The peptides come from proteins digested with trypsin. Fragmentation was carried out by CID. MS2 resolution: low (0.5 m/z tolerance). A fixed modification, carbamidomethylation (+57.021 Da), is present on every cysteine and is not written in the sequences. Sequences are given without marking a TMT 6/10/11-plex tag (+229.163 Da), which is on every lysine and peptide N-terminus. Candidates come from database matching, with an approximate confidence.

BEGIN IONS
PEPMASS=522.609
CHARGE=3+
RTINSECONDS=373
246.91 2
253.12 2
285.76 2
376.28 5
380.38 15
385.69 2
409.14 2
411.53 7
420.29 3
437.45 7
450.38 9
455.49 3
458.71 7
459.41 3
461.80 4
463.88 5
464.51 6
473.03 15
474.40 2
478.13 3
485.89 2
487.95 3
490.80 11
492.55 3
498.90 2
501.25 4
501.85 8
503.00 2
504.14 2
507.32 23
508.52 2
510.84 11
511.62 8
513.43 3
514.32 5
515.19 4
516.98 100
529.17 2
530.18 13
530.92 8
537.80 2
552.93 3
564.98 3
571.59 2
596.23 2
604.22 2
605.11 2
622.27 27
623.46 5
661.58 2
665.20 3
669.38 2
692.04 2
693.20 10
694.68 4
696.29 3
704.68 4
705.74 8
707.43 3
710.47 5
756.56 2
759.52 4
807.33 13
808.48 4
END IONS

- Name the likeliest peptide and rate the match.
  #1 ATQYNHDMK (0.98)

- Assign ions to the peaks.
  376.28: y1
380.38: y4++
473.03: b6++
507.32: y2
516.98: p-H2O+++
530.18: b3 or b7++
622.27: y3
623.46: y3 13C
693.20: b4
807.33: b5
808.48: b5 13C

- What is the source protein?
  Afadin- and alpha-actinin-binding protein (SSX2IP, Q9Y2D8), residues 191 to 199.